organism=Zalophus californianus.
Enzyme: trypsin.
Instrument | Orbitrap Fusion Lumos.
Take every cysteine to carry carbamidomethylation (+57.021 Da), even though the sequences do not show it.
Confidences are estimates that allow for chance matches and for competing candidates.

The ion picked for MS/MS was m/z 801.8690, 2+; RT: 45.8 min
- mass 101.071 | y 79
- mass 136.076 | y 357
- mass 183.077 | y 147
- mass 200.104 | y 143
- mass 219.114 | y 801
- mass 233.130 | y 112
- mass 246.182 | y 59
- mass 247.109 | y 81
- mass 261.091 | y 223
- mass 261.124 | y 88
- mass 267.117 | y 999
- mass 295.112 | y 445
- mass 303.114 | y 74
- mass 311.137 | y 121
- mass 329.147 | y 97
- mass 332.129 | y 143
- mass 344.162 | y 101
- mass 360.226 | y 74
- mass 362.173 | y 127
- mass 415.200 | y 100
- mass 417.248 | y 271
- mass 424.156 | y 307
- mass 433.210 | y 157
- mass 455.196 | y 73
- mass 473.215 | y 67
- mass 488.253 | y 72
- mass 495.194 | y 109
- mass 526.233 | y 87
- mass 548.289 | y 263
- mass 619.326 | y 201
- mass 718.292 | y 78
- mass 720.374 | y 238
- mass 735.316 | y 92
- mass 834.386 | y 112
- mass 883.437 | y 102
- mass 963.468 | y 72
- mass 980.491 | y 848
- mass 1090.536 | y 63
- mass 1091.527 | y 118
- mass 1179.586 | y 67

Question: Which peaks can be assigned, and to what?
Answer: 246.182 -> y2; 360.226 -> y3; 417.248 -> y4; 548.289 -> y5; 619.326 -> y6; 720.374 -> y7; 883.437 -> y8; 980.491 -> y9; 1179.586 -> y11; 295.112 -> b2; 424.156 -> b3; 495.194 -> b4; 963.468 -> y9-NH3; 1090.536 -> y10-H2O; 1091.527 -> y10-NH3; 267.117 -> a2; 200.104 -> AQ internal; 233.130 -> PY-CO internal; 261.091 -> ME internal; 261.124 -> PY internal; 303.114 -> MGN internal; 311.137 -> EAQ-H2O internal; 329.147 -> EAQ internal; 332.129 -> MEA internal; 344.162 -> PYT-H2O internal; 362.173 -> PYT internal; 433.210 -> PYTA internal; 101.071 -> immonium Q; 136.076 -> immonium Y

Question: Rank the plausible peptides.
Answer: YMEAQPYTAMGNVK
Estimated probability: 99%

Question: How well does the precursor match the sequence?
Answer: Calc. m/z 801.8682, error +1.0 ppm.

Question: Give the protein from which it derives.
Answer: Complement C3 (C3, A0A6J2C6Z1), residues 437 to 450.

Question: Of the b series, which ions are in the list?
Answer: b2, b3 and b4.

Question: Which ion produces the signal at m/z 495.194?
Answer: That peak, m/z 495.194, is b4: the first 4 residues (YMEA), charge 1+.